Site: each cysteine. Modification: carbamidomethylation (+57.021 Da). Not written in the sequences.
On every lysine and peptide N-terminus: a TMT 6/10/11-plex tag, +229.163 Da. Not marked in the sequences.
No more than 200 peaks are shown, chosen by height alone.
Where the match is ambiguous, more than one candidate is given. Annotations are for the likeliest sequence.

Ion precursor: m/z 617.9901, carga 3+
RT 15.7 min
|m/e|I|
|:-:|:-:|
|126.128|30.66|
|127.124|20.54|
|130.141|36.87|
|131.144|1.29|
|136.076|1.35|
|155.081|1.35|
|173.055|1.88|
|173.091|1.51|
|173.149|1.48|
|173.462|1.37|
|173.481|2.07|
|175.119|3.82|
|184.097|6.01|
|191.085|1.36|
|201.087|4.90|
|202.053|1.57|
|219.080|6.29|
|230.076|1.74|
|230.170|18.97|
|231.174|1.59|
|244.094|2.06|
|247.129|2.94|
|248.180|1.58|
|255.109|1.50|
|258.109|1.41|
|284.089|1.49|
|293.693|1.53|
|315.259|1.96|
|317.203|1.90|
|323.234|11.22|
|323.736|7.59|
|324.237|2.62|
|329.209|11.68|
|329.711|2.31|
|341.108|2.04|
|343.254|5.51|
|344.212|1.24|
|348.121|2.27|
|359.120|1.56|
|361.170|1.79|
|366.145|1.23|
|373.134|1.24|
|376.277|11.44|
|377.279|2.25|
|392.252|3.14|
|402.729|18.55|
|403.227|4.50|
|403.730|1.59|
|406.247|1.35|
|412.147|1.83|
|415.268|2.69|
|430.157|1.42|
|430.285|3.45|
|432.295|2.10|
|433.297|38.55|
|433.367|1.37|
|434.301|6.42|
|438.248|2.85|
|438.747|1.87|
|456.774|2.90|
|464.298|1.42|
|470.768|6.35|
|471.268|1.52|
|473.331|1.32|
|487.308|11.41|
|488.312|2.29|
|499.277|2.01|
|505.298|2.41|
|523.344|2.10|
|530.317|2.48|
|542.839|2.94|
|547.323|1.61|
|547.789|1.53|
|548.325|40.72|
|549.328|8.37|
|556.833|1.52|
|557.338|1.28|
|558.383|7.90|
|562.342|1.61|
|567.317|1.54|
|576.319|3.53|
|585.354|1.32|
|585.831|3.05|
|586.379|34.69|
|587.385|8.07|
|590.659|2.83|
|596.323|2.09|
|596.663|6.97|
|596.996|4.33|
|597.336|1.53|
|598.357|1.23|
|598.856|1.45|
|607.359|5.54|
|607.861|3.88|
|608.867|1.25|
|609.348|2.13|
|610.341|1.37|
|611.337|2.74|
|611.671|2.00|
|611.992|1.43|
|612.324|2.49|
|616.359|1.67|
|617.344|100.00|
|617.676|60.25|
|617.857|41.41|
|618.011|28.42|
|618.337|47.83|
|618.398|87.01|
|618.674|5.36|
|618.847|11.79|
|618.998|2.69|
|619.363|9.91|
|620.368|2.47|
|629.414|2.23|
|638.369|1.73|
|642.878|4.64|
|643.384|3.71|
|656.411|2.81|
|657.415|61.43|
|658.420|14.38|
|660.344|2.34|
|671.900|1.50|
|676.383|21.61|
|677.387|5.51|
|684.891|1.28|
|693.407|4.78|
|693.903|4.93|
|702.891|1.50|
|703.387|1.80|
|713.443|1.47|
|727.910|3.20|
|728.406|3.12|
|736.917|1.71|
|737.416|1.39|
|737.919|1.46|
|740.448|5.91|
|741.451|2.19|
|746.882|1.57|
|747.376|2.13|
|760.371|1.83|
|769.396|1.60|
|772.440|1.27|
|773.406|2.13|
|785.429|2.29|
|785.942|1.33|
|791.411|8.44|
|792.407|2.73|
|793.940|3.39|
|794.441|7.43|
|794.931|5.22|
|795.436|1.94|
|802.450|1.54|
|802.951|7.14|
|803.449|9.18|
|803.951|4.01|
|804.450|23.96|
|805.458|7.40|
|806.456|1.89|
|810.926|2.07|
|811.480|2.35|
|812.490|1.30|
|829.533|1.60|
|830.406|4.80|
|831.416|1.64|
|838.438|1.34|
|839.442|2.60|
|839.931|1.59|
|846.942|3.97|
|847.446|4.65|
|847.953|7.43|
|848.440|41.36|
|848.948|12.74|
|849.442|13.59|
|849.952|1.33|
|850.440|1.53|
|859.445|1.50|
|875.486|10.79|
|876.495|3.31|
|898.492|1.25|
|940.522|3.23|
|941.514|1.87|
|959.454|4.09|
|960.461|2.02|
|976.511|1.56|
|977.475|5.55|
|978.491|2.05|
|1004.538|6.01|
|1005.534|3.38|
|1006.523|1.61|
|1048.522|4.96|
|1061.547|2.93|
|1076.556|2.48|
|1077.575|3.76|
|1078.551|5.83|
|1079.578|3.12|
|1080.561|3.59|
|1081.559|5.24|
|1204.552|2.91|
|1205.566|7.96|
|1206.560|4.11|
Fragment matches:
657.415: b5+
848.440: y7+
548.325: y3+
433.297: y2+
130.141: tag reporter
586.379: b4+
126.128: tag reporter
804.450: b6+
676.383: y5+
127.124: tag reporter
230.170: tag ion
658.420: b5+ isotope
849.442: y7+ isotope
376.277: y1+
487.308: b3+
875.486: b7+
791.411: y6+
549.328: y3+ isotope
587.385: b4+ isotope
558.383: a4+
805.458: b6+ isotope
434.301: y2+ isotope
219.080: int(AM(+15.99))
1004.538: b8+
740.448: b6-CH4SO+
977.475: y8+
677.387: y5+ isotope
1048.522: y9+
201.087: int(AE)
430.285: b2+
1005.534: b8+ isotope
876.495: b7+ isotope
1061.547: b9+
792.407: y6+ isotope
612.324: parent-H2O+++ isotope
530.317: y3-H2O+
488.312: b3+ isotope
348.121: int(M(+15.99)AE)
377.279: y1+ isotope
741.451: b6-CH4SO+ isotope
773.406: y6-H2O+
244.094: int(DGA)
317.203: b1+
806.456: b6+ 2nd isotope
173.055: int(GD)
230.076: int(GDG)
231.174: tag ion isotope
359.120: int(EGDG)
850.440: y7+ 2nd isotope
173.091: int(AE-CO)
611.992: parent-H2O+++
258.109: int(AEG)
191.085: int(AM(+15.99)-CO)
131.144: tag reporter
373.134: int(AEGD)
Top candidate: SLGVAM(+15.99)AEGDGADGK (confidence 0.99)
PTMs: oxidation on M6; Formula: C71[13C]8H132N18[15N]2O28S; Monoisotopic mass: 1850.9450 Da; Precursor error: +1.9 ppm; Matched intensity: 42%; Backbone bonds with an ion: 13 of 14; Protein: Plasma membrane ATPase (PMA2, Q93Z22); Location: 476-490; Species: Chlamydomonas reinhardtii; Order not fixed by the main ion series: G11-A12

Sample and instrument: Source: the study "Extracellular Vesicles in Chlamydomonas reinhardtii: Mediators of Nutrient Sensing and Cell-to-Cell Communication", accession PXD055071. Organism: Chlamydomonas reinhardtii. Sample details: material: extracellular vesicles from culture medium. Protease: trypsin. Tandem mass spectra were obtained on Orbitrap Fusion by means of HCD fragmentation.